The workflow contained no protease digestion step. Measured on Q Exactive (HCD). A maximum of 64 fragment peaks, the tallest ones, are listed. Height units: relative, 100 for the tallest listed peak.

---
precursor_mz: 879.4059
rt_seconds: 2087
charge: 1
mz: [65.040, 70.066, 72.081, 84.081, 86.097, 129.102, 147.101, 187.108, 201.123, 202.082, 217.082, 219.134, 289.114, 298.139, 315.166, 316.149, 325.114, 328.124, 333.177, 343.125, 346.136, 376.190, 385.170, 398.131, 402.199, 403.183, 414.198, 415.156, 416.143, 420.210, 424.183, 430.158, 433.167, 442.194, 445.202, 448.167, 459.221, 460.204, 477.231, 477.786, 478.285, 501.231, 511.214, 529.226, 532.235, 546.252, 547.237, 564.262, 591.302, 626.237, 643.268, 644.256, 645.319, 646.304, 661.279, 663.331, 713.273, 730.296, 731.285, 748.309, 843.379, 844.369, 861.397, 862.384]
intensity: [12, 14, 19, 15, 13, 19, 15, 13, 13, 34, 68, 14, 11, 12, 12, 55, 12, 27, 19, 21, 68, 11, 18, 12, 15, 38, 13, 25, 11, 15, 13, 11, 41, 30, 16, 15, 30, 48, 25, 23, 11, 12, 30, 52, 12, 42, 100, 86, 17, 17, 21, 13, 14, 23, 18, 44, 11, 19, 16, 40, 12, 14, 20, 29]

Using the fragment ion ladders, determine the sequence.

Precursor neutral mass is 878.399 Da (m/z 879.4059, charge state 1+).

Series: y; read from: C-terminus; start: water plus a proton (19.018):
y2 219.134: +200.116 = a gap that may be L/I + S, or T + V (this step gives no order)
y3 333.177: +114.043 = N
y4 420.210: +87.033 = S
y5 477.231: +57.021 = G
y6 564.262: +87.031 = S
y7 663.331: +99.069 = V
Mass difference, last y ion to MH+: 216.07 = a gap that may be C + L/I, or D + T, or E + S (this step gives no order)

For the b series, read from the N-terminus and start from a proton (1.007):
b2 217.082: +216.075 = a gap that may be C + L/I, or D + T, or E + S (this step gives no order)
b3 316.149: +99.067 = V
b4 403.183: +87.034 = S
b5 460.204: +57.021 = G
b6 547.237: +87.033 = S
b7 661.279: +114.042 = N
b8 748.309: +87.030 = S
End of the b ladder to MH+ - H2O: 113.09 = L/I

From these steps alone: {216.075}VSGSNSL. L = Leu or Ile.

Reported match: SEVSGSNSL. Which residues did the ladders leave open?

SE accounts for the 216.075 gap (calc. 216.075).
Whole peptide: calculated 878.398 Da, measured 878.399.

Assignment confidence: 99%
Annotated peaks:
ion	m/z
b6	547.237
y6	564.262
b2	217.082
int SGSN	346.136
b3	316.149
b6-H2O	529.226
b5	460.204
y7	663.331
y6-H2O	546.252
b8	748.309
b4	403.183
int SN	202.082
y5-H2O	459.221
b5-H2O	442.194
precursor-NH3	862.384
y5	477.231
y7-NH3	646.304
b7-H2O	643.268
precursor-H2O	861.397
immonium V	72.081
b8-H2O	730.296
y3	333.177
b4-H2O	385.170
b7	661.279
b8-NH3	731.285
y4-H2O	402.199
y4	420.210
y7-H2O	645.319
y2	219.134
int VS	187.108
immonium L/I	86.097
y2-H2O	201.123
b7-NH3	644.256
y3-H2O	315.166
int SNS	289.114